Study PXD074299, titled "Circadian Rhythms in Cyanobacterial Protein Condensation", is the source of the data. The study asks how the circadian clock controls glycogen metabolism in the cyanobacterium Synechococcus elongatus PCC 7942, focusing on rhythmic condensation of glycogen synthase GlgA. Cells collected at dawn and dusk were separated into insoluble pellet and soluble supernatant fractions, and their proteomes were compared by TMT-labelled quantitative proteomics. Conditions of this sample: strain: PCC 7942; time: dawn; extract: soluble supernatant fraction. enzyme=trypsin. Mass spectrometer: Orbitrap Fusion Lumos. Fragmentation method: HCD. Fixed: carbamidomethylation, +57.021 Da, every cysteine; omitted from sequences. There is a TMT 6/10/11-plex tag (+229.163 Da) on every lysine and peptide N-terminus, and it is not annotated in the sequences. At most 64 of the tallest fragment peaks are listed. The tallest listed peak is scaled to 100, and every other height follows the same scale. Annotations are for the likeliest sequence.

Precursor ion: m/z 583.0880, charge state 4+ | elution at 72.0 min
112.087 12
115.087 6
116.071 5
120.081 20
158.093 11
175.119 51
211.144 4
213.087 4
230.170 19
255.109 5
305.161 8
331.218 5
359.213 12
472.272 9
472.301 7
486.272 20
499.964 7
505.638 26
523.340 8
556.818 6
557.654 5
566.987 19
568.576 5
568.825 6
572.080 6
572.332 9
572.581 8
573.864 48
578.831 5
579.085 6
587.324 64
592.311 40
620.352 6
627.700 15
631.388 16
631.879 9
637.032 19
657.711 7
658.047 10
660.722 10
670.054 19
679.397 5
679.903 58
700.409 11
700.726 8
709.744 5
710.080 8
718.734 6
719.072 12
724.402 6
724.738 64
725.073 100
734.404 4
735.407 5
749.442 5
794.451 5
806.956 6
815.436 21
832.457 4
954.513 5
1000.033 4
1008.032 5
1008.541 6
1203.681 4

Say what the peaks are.
b3 587.324, y10(2+) 679.903, y1 175.119, y8(2+) 573.864, b8(2+) 592.311, y11(3+) 505.638, b5 815.436, immonium F 120.081, b6(2+) 486.272, intact tag 230.170, b14(3+) 670.054, b11(3+) 566.987, b13(3+) 637.032, y5 631.388, b1 359.213, b15(3+) 719.072, immonium R-17 112.087, b4 700.409, y1-17 158.093, y15(3+) M+1 658.047, y2-17 305.161, y7(2+) 523.340, y15(3+) 657.711, b2 472.301, p-17(4+) M+1 579.085, y12-17(2+) 806.956, y11-17(2+) 749.442, p-17(4+) 578.831, b6-17 954.513, a1 331.218, PD internal 213.087, PL internal 211.144

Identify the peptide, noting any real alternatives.
- ELDLDRPDTGKPLVFR (confidence 0.99)

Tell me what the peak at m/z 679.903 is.
The peak at m/z 679.903 is assigned to y10(2+), which represents the last 10 residues (PDTGKPLVFR), charge 2+.